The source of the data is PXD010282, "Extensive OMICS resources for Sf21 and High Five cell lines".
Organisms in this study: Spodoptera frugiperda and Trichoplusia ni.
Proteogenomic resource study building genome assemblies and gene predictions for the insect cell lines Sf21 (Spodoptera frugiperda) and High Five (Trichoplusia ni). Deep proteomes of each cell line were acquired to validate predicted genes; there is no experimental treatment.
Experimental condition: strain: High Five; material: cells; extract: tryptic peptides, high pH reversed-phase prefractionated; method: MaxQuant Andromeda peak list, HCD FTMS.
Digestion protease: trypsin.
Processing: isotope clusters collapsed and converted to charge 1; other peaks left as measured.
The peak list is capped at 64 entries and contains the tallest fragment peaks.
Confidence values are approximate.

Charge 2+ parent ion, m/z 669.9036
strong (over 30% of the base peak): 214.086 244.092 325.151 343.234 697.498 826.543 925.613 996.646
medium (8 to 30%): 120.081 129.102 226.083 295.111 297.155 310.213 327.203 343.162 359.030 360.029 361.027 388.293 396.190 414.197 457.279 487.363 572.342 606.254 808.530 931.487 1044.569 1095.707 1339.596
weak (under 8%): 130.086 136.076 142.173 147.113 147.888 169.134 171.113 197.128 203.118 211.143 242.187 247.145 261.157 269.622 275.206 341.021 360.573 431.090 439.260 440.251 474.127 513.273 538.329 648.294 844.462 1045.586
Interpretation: ENVAVEPIVLKK (prob. 0.99)
PTMs: none; Elemental formula: C61H107N15O18; Calculated monoisotopic mass: 1337.7919 Da; Backbone bonds with an ion: 9 of 11; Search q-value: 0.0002; From protein: Uncharacterized protein LOC113501910 isoform X1 (LOC113501910, A0A7E5WED3); Protein positions: 143-154; Order not shown by the fragments: E1-N2, P7-I8
Assignments: 147.113 = y1, 275.206 = y2, 388.293 = y3, 487.363 = y4, 697.498 = y6, 826.543 = y7, 925.613 = y8, 996.646 = y9, 1095.707 = y10, 244.092 = b2, 343.162 = b3, 414.197 = b4, 513.273 = b5, 129.102 = y1-18, 130.086 = y1-17, 808.530 = y7-18, 226.083 = b2-18, 325.151 = b3-18, 396.190 = b4-18, 171.113 = int(VA), 211.143 = int(PI), 242.187 = int(LK), 310.213 = int(PIV)